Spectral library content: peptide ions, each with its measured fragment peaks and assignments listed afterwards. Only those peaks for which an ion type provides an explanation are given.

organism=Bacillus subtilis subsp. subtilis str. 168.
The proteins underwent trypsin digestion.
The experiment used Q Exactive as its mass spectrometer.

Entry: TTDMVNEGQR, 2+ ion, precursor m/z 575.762
112.087  16 imm R-NH3, 175.107  47 a(2),
185.092  26 b(2)-H2O, 203.103  39 b(2),
217.081  14 internal TD, 300.120  48 b(3)-H2O,
318.131  69 b(3), 360.197  29 y(3),
603.283  60 y(5), 702.358  46 y(6),
833.394  32 y(7), 948.419  100 y(8)
Confidence: secure, 99%